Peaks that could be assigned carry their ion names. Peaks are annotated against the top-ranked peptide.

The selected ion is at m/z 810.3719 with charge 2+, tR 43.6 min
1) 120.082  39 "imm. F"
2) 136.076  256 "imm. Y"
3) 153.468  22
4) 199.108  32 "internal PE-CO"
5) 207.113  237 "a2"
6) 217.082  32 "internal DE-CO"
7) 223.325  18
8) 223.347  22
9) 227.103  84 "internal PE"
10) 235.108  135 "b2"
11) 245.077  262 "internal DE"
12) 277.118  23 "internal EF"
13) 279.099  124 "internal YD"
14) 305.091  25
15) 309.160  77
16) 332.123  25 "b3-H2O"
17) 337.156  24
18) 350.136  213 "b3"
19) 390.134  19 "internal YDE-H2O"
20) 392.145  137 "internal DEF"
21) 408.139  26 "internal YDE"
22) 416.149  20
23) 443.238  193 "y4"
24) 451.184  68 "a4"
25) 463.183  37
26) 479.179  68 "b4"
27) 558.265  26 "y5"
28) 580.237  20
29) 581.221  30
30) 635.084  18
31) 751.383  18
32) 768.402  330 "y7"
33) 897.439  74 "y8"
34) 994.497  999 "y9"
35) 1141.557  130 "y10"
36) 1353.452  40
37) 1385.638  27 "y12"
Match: AYDEFPEPLDNGPR
Probability correct: 99%
Competing matches: none
Theoretical neutral mass: 1618.7264 Da; Share of listed intensity explained: 91%; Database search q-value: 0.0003; Measured neutral mass: 1618.729 Da

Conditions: This one is from Sordaria macrospora. Experimental condition: genotype: wild type; medium: SWG medium. Digestion enzyme: trypsin. Instrument: Q Exactive HF, HCD.